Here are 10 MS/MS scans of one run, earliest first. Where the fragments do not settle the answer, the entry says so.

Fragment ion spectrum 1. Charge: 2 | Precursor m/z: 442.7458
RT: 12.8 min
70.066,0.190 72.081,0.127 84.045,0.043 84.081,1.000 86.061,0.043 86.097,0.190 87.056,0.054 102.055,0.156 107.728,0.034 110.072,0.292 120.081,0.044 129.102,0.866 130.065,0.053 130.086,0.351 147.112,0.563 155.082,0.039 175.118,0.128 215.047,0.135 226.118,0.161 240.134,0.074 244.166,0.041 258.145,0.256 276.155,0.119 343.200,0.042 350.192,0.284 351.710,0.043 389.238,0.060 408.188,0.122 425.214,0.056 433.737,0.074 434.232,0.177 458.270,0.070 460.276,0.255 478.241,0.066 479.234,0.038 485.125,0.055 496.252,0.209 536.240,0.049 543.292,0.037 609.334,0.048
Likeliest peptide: Q[Ammonia-loss]ANKALEK
Certainty: 45%
Other possibilities: QAN[Ammonia-loss]KALEK [25%]
Ions assigned for the leading candidate:
70.066,0.190 [?] 72.081,0.127 [?] 84.045,0.043 [a1] 84.081,1.000 [imm. K-NH3] 86.061,0.043 [?] 86.097,0.190 [imm. L/I] 87.056,0.054 [imm. N] 102.055,0.156 [imm. E] 107.728,0.034 [?] 110.072,0.292 [?] 120.081,0.044 [?] 129.102,0.866 [y1-H2O] 130.065,0.053 [?] 130.086,0.351 [y1-NH3] 147.112,0.563 [y1] 155.082,0.039 [a2] 175.118,0.128 [?] 215.047,0.135 [?] 226.118,0.161 [?] 240.134,0.074 [?] 244.166,0.041 [?] 258.145,0.256 [y2-H2O] 276.155,0.119 [y2] 343.200,0.042 [y6-NH3 2+] 350.192,0.284 [?] 351.710,0.043 [y6 2+] 389.238,0.060 [y3] 408.188,0.122 [b4-NH3] 425.214,0.056 [b4] 433.737,0.074 [precursor-H2O 2+] 434.232,0.177 [precursor-NH3 2+] 458.270,0.070 [?] 460.276,0.255 [y4] 478.241,0.066 [b5-H2O] 479.234,0.038 [?] 485.125,0.055 [?] 496.252,0.209 [b5] 536.240,0.049 [?] 543.292,0.037 [?] 609.334,0.048 [b6]

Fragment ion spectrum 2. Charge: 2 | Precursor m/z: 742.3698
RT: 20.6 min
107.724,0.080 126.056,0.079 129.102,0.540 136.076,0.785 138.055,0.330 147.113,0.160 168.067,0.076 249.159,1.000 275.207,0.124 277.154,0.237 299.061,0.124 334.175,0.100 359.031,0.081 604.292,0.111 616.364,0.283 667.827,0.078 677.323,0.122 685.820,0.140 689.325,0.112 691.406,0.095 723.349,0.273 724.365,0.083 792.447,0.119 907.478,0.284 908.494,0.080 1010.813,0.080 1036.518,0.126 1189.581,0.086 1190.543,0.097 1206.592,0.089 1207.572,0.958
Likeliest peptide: IYGNQ[Deamidated]DTSSQ[Deamidated]LKK
Certainty: 98%
Monoisotopic mass: 1482.7202 Da; Cleavages seen: 9 of 12; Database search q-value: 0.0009
Ions assigned:
107.724,0.080 [?] 126.056,0.079 [?] 129.102,0.540 [y1-H2O] 136.076,0.785 [imm. Y] 138.055,0.330 [?] 147.113,0.160 [y1] 168.067,0.076 [?] 249.159,1.000 [a2] 275.207,0.124 [y2] 277.154,0.237 [b2] 299.061,0.124 [?] 334.175,0.100 [b3] 359.031,0.081 [?] 604.292,0.111 [y11 2+] 616.364,0.283 [?] 667.827,0.078 [?] 677.323,0.122 [y12-NH3 2+] 685.820,0.140 [y12 2+] 689.325,0.112 [?] 691.406,0.095 [y6] 723.349,0.273 [?] 724.365,0.083 [?] 792.447,0.119 [y7] 907.478,0.284 [y8] 908.494,0.080 [?] 1010.813,0.080 [?] 1036.518,0.126 [y9] 1189.581,0.086 [y11-H2O] 1190.543,0.097 [y11-NH3] 1206.592,0.089 [?] 1207.572,0.958 [y11]

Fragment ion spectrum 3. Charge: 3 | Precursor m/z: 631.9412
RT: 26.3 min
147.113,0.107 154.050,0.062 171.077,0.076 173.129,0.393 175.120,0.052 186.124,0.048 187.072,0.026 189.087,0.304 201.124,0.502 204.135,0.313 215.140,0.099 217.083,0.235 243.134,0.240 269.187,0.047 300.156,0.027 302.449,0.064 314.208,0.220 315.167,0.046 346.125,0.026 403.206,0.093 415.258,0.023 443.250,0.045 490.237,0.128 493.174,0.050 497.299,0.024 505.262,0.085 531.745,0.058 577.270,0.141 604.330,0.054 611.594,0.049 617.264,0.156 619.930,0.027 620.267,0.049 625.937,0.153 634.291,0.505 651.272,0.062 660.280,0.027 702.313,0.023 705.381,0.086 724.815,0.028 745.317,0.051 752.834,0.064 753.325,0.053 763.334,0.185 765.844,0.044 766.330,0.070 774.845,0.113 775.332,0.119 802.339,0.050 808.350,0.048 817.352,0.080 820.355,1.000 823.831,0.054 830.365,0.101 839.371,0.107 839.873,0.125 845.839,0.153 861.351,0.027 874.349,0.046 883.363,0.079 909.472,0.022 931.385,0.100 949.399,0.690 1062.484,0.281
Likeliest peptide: SEETKENEGFTVTAEGK plus a potassium ion in place of a proton (+37.956 Da), site not determined
Certainty: 90%
Ions assigned:
147.113,0.107 [y1] 154.050,0.062 [?] 171.077,0.076 [?] 173.129,0.393 [?] 175.120,0.052 [?] 186.124,0.048 [y2-H2O] 187.072,0.026 [?] 189.087,0.304 [a2] 201.124,0.502 [?] 204.135,0.313 [y2] 215.140,0.099 [?] 217.083,0.235 [b2] 243.134,0.240 [?] 269.187,0.047 [?] 300.156,0.027 [?] 302.449,0.064 [?] 314.208,0.220 [?] 315.167,0.046 [y3-H2O] 346.125,0.026 [b3] 403.206,0.093 [?] 415.258,0.023 [?] 443.250,0.045 [?] 490.237,0.128 [?] 493.174,0.050 [b8 2+] 497.299,0.024 [?] 505.262,0.085 [y5] 531.745,0.058 [?] 577.270,0.141 [?] 604.330,0.054 [y6] 611.594,0.049 [?] 617.264,0.156 [?] 619.930,0.027 [?] 620.267,0.049 [?] 625.937,0.153 [precursor-H2O 3+] 634.291,0.505 [?] 651.272,0.062 [y12-H2O 2+] 660.280,0.027 [y12 2+] 702.313,0.023 [?] 705.381,0.086 [y7] 724.815,0.028 [?] 745.317,0.051 [?] 752.834,0.064 [?] 753.325,0.053 [?] 763.334,0.185 [?] 765.844,0.044 [y14-H2O 2+] 766.330,0.070 [y14-NH3 2+] 774.845,0.113 [y14 2+] 775.332,0.119 [?] 802.339,0.050 [?] 808.350,0.048 [?] 817.352,0.080 [?] 820.355,1.000 [?] 823.831,0.054 [?] 830.365,0.101 [y15-H2O 2+] 839.371,0.107 [y15 2+] 839.873,0.125 [y15 2+ isotope] 845.839,0.153 [b15 2+] 861.351,0.027 [?] 874.349,0.046 [b16 2+] 883.363,0.079 [?] 909.472,0.022 [y9] 931.385,0.100 [?] 949.399,0.690 [?] 1062.484,0.281 [?]

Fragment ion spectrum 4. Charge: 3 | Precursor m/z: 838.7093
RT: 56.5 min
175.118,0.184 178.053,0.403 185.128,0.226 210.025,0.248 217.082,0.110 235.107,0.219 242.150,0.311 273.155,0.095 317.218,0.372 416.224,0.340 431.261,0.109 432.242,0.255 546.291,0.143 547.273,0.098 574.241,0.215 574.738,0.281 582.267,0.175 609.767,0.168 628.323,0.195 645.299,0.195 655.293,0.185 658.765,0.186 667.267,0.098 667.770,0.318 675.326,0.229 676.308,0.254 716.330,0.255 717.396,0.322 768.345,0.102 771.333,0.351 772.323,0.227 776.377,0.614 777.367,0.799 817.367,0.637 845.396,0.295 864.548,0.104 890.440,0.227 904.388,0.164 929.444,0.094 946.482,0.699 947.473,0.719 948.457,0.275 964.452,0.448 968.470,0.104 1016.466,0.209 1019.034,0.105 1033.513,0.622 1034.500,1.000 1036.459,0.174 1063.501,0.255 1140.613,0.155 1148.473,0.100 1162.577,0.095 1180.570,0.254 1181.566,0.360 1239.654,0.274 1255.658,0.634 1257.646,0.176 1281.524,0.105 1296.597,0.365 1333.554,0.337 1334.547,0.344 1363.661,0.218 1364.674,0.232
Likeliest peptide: M[Oxidation]GIQHAYSENADFSGLTEDN[Deamidated]GLK
Certainty: 98%
Monoisotopic mass: 2513.1016 Da; Cleavages seen: 13 of 22
Ions assigned:
175.118,0.184 [?] 178.053,0.403 [?] 185.128,0.226 [?] 210.025,0.248 [?] 217.082,0.110 [?] 235.107,0.219 [?] 242.150,0.311 [?] 273.155,0.095 [?] 317.218,0.372 [y3] 416.224,0.340 [?] 431.261,0.109 [?] 432.242,0.255 [y4] 546.291,0.143 [?] 547.273,0.098 [y5] 574.241,0.215 [b10 2+] 574.738,0.281 [b10 2+ isotope] 582.267,0.175 [?] 609.767,0.168 [b11 2+] 628.323,0.195 [?] 645.299,0.195 [?] 655.293,0.185 [?] 658.765,0.186 [b12-NH3 2+] 667.267,0.098 [b12 2+] 667.770,0.318 [?] 675.326,0.229 [y13-H2O 2+] 676.308,0.254 [y6] 716.330,0.255 [?] 717.396,0.322 [?] 768.345,0.102 [?] 771.333,0.351 [?] 772.323,0.227 [?] 776.377,0.614 [?] 777.367,0.799 [y7] 817.367,0.637 [b7] 845.396,0.295 [?] 864.548,0.104 [?] 890.440,0.227 [y8] 904.388,0.164 [b8] 929.444,0.094 [y9-H2O] 946.482,0.699 [?] 947.473,0.719 [y9] 948.457,0.275 [?] 964.452,0.448 [?] 968.470,0.104 [?] 1016.466,0.209 [?] 1019.034,0.105 [?] 1033.513,0.622 [?] 1034.500,1.000 [y10] 1036.459,0.174 [?] 1063.501,0.255 [?] 1140.613,0.155 [?] 1148.473,0.100 [?] 1162.577,0.095 [?] 1180.570,0.254 [?] 1181.566,0.360 [y11] 1239.654,0.274 [?] 1255.658,0.634 [?] 1257.646,0.176 [?] 1281.524,0.105 [?] 1296.597,0.365 [y12] 1333.554,0.337 [b12] 1334.547,0.344 [b12 isotope] 1363.661,0.218 [?] 1364.674,0.232 [?]

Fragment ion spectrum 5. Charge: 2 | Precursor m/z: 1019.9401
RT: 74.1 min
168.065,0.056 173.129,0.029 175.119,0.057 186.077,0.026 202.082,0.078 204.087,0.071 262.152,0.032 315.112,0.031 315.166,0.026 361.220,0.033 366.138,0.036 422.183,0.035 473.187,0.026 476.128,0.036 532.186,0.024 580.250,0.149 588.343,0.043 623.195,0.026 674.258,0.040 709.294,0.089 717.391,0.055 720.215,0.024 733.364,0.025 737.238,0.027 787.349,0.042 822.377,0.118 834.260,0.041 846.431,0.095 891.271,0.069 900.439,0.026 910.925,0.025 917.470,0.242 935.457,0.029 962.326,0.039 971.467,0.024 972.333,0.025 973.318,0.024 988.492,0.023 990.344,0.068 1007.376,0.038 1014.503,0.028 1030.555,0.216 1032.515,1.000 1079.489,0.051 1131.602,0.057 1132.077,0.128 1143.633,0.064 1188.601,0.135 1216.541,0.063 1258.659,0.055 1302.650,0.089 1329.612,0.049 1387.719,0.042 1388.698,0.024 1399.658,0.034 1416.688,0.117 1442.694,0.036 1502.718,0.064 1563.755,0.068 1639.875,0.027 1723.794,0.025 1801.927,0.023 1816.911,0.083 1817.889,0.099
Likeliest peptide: unidentified

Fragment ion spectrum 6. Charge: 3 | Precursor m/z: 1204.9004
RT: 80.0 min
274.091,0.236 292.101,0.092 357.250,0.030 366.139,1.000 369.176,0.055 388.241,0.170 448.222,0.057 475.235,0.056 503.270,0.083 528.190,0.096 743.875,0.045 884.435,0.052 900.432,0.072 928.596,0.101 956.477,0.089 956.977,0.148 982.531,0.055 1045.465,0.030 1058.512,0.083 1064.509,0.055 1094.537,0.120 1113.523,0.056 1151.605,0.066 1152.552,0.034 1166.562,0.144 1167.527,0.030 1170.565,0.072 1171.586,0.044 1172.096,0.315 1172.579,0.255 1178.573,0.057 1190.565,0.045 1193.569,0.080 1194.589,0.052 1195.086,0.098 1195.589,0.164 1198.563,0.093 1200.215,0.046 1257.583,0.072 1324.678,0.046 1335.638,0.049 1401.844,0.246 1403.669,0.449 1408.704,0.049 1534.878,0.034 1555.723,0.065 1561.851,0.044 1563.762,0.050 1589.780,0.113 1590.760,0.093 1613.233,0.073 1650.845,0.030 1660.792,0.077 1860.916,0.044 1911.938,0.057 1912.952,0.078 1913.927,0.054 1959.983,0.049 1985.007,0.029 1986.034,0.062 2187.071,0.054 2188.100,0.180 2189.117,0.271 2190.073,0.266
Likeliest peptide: DTDRFSSHVGGTLGQFYQ[Deamidated]EVLWGSPAASDDGRR
Certainty: 20%
Other possibilities: DTDRFSSHVGGTLGQ[Deamidated]FYQEVLWGSPAASDDGRR [20%]; DTDRFSSHVGGTLGQFYQEVLWGSPAASDDGRR picked at isotope +1 [15%]
Ions assigned for the leading candidate:
274.091,0.236 [?] 292.101,0.092 [?] 357.250,0.030 [?] 366.139,1.000 [?] 369.176,0.055 [?] 388.241,0.170 [y3] 448.222,0.057 [?] 475.235,0.056 [?] 503.270,0.083 [y4] 528.190,0.096 [?] 743.875,0.045 [y14 2+] 884.435,0.052 [?] 900.432,0.072 [?] 928.596,0.101 [?] 956.477,0.089 [?] 956.977,0.148 [?] 982.531,0.055 [?] 1045.465,0.030 [b9] 1058.512,0.083 [?] 1064.509,0.055 [?] 1094.537,0.120 [y30 3+] 1113.523,0.056 [b20 2+] 1151.605,0.066 [?] 1152.552,0.034 [?] 1166.562,0.144 [y32 3+] 1167.527,0.030 [?] 1170.565,0.072 [?] 1171.586,0.044 [?] 1172.096,0.315 [?] 1172.579,0.255 [?] 1178.573,0.057 [?] 1190.565,0.045 [?] 1193.569,0.080 [?] 1194.589,0.052 [?] 1195.086,0.098 [?] 1195.589,0.164 [?] 1198.563,0.093 [?] 1200.215,0.046 [?] 1257.583,0.072 [y12-NH3] 1324.678,0.046 [?] 1335.638,0.049 [?] 1401.844,0.246 [?] 1403.669,0.449 [?] 1408.704,0.049 [?] 1534.878,0.034 [?] 1555.723,0.065 [b29 2+] 1561.851,0.044 [?] 1563.762,0.050 [?] 1589.780,0.113 [?] 1590.760,0.093 [?] 1613.233,0.073 [b30 2+] 1650.845,0.030 [?] 1660.792,0.077 [?] 1860.916,0.044 [?] 1911.938,0.057 [?] 1912.952,0.078 [?] 1913.927,0.054 [?] 1959.983,0.049 [?] 1985.007,0.029 [?] 1986.034,0.062 [?] 2187.071,0.054 [?] 2188.100,0.180 [?] 2189.117,0.271 [?] 2190.073,0.266 [?]

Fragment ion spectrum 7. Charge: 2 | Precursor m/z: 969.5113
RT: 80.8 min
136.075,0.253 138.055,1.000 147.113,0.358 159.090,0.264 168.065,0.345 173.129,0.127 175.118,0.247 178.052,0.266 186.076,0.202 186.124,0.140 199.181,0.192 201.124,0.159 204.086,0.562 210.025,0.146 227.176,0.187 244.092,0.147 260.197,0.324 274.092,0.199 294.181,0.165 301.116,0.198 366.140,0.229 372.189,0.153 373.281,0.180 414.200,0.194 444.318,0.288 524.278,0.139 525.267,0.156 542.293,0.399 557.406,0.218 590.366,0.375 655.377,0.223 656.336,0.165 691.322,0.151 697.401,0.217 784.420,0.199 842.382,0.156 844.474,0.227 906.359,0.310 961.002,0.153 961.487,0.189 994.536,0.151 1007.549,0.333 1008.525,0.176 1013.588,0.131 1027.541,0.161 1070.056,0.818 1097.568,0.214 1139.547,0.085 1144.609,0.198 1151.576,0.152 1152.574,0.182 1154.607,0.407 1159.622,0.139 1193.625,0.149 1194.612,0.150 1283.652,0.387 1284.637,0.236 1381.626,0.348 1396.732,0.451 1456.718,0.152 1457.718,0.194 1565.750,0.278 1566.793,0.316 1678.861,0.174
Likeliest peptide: KN[Deamidated]QGILEFYGDDIALLK
Certainty: 55%
Other possibilities: KNQ[Deamidated]GILEFYGDDIALLK [45%]
Ions assigned for the leading candidate:
136.075,0.253 [imm. Y] 138.055,1.000 [?] 147.113,0.358 [y1] 159.090,0.264 [?] 168.065,0.345 [?] 173.129,0.127 [?] 175.118,0.247 [?] 178.052,0.266 [?] 186.076,0.202 [?] 186.124,0.140 [?] 199.181,0.192 [?] 201.124,0.159 [?] 204.086,0.562 [?] 210.025,0.146 [?] 227.176,0.187 [?] 244.092,0.147 [?] 260.197,0.324 [y2] 274.092,0.199 [?] 294.181,0.165 [?] 301.116,0.198 [N[Deamidated]QG internal] 366.140,0.229 [?] 372.189,0.153 [b3] 373.281,0.180 [y3] 414.200,0.194 [N[Deamidated]QGI internal] 444.318,0.288 [y4] 524.278,0.139 [b5-H2O] 525.267,0.156 [b5-NH3] 542.293,0.399 [b5] 557.406,0.218 [y5] 590.366,0.375 [?] 655.377,0.223 [b6] 656.336,0.165 [?] 691.322,0.151 [b12 2+] 697.401,0.217 [?] 784.420,0.199 [b7] 842.382,0.156 [?] 844.474,0.227 [y8] 906.359,0.310 [?] 961.002,0.153 [precursor-NH3 2+] 961.487,0.189 [?] 994.536,0.151 [?] 1007.549,0.333 [y9] 1008.525,0.176 [?] 1013.588,0.131 [?] 1027.541,0.161 [?] 1070.056,0.818 [?] 1097.568,0.214 [?] 1139.547,0.085 [?] 1144.609,0.198 [?] 1151.576,0.152 [b10] 1152.574,0.182 [b10 isotope] 1154.607,0.407 [y10] 1159.622,0.139 [?] 1193.625,0.149 [?] 1194.612,0.150 [?] 1283.652,0.387 [y11] 1284.637,0.236 [?] 1381.626,0.348 [b12] 1396.732,0.451 [y12] 1456.718,0.152 [?] 1457.718,0.194 [?] 1565.750,0.278 [b14] 1566.793,0.316 [?] 1678.861,0.174 [?]

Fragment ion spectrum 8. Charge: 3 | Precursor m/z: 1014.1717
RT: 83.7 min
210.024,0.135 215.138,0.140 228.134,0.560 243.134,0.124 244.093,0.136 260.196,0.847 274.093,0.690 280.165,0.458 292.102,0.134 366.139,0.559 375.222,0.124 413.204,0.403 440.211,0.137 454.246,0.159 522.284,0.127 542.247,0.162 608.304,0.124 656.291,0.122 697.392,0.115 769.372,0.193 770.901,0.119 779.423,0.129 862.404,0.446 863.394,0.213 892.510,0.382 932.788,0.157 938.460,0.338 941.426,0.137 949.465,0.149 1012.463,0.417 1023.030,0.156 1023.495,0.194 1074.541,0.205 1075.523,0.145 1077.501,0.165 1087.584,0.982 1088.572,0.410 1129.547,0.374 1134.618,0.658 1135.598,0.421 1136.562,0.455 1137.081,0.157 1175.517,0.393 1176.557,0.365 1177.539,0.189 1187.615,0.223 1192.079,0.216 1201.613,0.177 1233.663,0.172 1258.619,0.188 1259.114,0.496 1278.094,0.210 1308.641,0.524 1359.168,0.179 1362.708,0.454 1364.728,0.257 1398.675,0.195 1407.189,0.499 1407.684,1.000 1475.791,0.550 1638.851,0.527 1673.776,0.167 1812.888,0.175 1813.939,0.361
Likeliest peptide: NIPTVN[Deamidated]ENLENYYLEVNQLEKFDIK
Certainty: 55%
Other possibilities: NIPTVNENLEN[Deamidated]YYLEVNQLEKFDIK [30%]; NIPTVNEN[Deamidated]LENYYLEVNQLEKFDIK [5%]
Ions assigned for the leading candidate:
210.024,0.135 [?] 215.138,0.140 [?] 228.134,0.560 [b2] 243.134,0.124 [?] 244.093,0.136 [?] 260.196,0.847 [y2] 274.093,0.690 [?] 280.165,0.458 [?] 292.102,0.134 [?] 366.139,0.559 [?] 375.222,0.124 [y3] 413.204,0.403 [PTVN[Deamidated] internal] 440.211,0.137 [?] 454.246,0.159 [?] 522.284,0.127 [y4] 542.247,0.162 [?] 608.304,0.124 [?] 656.291,0.122 [?] 697.392,0.115 [?] 769.372,0.193 [b7] 770.901,0.119 [?] 779.423,0.129 [y6] 862.404,0.446 [?] 863.394,0.213 [?] 892.510,0.382 [y7] 932.788,0.157 [?] 938.460,0.338 [y23 3+] 941.426,0.137 [?] 949.465,0.149 [y15-H2O 2+] 1012.463,0.417 [?] 1023.030,0.156 [y16 2+] 1023.495,0.194 [?] 1074.541,0.205 [?] 1075.523,0.145 [?] 1077.501,0.165 [?] 1087.584,0.982 [?] 1088.572,0.410 [?] 1129.547,0.374 [?] 1134.618,0.658 [y9] 1135.598,0.421 [?] 1136.562,0.455 [y18 2+] 1137.081,0.157 [?] 1175.517,0.393 [?] 1176.557,0.365 [?] 1177.539,0.189 [?] 1187.615,0.223 [?] 1192.079,0.216 [y19-H2O 2+] 1201.613,0.177 [?] 1233.663,0.172 [y10] 1258.619,0.188 [y20 2+] 1259.114,0.496 [y20 2+ isotope] 1278.094,0.210 [?] 1308.641,0.524 [?] 1359.168,0.179 [?] 1362.708,0.454 [y11] 1364.728,0.257 [?] 1398.675,0.195 [y23-NH3 2+] 1407.189,0.499 [y23 2+] 1407.684,1.000 [y23 2+ isotope] 1475.791,0.550 [y12] 1638.851,0.527 [y13] 1673.776,0.167 [?] 1812.888,0.175 [?] 1813.939,0.361 [?]

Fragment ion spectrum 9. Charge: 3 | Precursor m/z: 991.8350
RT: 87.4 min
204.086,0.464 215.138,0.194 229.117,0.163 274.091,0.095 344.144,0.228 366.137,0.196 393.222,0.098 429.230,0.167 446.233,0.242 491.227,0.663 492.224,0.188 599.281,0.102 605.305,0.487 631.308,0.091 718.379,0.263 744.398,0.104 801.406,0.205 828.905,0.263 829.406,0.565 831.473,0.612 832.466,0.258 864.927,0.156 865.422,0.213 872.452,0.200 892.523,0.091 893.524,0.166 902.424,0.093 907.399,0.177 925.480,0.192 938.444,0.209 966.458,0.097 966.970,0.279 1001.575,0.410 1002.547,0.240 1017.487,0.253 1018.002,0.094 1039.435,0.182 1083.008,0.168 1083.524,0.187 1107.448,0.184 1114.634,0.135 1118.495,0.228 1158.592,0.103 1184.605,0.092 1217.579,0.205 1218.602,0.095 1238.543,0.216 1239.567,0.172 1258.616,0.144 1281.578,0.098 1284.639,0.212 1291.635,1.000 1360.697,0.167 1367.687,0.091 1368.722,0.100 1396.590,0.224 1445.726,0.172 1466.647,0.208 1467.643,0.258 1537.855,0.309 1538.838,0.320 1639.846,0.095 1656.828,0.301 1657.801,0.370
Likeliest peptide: unassigned

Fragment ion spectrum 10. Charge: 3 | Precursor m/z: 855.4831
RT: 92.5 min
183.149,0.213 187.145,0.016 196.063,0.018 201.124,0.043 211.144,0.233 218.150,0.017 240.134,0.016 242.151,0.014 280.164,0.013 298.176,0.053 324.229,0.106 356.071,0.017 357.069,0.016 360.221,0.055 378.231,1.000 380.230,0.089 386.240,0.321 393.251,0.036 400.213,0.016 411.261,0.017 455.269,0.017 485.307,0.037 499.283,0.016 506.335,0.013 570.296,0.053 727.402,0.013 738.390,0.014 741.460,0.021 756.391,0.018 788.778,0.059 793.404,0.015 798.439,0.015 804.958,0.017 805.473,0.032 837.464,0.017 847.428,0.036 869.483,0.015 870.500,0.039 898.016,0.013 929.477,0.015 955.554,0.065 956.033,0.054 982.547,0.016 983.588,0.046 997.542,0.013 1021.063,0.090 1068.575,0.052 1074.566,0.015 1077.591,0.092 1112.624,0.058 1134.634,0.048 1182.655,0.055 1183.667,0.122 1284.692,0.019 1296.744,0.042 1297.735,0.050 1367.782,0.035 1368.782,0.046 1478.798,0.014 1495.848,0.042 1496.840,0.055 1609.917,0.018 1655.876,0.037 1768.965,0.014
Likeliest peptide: unknown

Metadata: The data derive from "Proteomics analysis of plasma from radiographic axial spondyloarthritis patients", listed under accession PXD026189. organism=Homo sapiens. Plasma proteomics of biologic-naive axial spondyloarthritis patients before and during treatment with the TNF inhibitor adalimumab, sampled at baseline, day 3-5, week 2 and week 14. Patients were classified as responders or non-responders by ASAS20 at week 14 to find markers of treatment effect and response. Digestion enzyme: trypsin. The measurements were made on Q Exactive HF.